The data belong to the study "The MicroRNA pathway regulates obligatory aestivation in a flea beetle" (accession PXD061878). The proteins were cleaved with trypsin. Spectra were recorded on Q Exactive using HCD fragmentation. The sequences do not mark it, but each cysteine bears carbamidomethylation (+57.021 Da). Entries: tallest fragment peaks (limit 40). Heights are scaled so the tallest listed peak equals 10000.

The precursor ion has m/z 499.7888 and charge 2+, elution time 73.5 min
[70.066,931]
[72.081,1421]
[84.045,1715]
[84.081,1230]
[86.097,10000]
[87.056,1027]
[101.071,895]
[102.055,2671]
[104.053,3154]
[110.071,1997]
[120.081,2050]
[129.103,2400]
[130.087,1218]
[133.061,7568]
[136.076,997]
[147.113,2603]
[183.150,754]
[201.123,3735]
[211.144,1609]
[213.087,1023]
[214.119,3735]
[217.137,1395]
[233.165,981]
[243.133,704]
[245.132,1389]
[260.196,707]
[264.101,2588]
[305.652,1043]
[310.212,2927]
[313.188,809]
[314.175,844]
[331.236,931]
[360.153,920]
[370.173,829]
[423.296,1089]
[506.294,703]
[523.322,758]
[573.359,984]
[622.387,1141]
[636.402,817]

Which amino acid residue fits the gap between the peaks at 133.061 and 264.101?
The two peaks differ by 131.040; this matches methionine (M), residue mass 131.040.

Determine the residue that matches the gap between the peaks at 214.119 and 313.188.
It works out to 99.069, which fits valine (V) (residue mass 99.068).

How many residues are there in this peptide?
9 residues in total.

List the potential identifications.
1) VNVPLVLMN 0.99

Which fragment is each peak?
L/I immonium 86.097, y1 133.061, b2 214.119, M immonium 104.053, internal VPL 310.212, y2 264.101, internal PL 211.144, V immonium 72.081, internal LM-CO 217.137, internal LM 245.132, b6 622.387, internal PLVL 423.296, N immonium 87.056, P immonium 70.066, y3-NH3 360.153, b3 313.188, b5 523.322, internal PL-CO 183.150, b5-NH3 506.294

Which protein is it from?
UTP--glucose-1-phosphate uridylyltransferase (PSYICH_LOCUS2641, A0A9P0CL36), residues 160 to 168.

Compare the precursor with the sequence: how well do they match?
Computed m/z 499.7888, giving 0.0 ppm error.